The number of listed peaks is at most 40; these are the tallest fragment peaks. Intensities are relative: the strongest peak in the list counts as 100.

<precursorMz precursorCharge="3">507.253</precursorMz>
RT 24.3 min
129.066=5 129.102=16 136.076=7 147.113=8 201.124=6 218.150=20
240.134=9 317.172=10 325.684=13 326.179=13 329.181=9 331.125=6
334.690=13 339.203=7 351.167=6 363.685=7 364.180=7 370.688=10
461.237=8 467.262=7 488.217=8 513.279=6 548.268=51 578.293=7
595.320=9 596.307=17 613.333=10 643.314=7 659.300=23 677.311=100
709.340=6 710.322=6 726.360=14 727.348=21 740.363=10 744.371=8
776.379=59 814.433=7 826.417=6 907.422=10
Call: QKVQEMVESNEAK (confident, 99%)
Elemental formula: C62H106N18O24S
Calculated mass: 1518.7348 Da
Cleavages seen: 7 of 12
Protein's organism: Homo sapiens
Measured neutral mass: 1518.737 Da
Order taken from the database: Q1-E5, N10-E11
Fragment annotation: y_1-H2O at 129.102, y_1 at 147.113, y_2-NH3 at 201.124, y_2 at 218.150, b_2-NH3 at 240.134, y_3-H2O at 329.181, int ESN at 331.125, b_3-NH3 at 339.203, b_6-H2O++ at 363.685, b_6-NH3++ at 364.180, y_4 at 461.237, b_4-NH3 at 467.262, int VQEM at 488.217, y_5 at 548.268, b_5-H2O at 595.320, b_5-NH3 at 596.307, b_5 at 613.333, y_6-H2O at 659.300, y_6 at 677.311, b_6-H2O at 726.360, b_6-NH3 at 727.348, b_6 at 744.371, y_7 at 776.379, b_7-NH3 at 826.417, y_8 at 907.422

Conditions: The sample was taken from Homo sapiens. The proteins had been digested by trypsin. These are HCD spectra.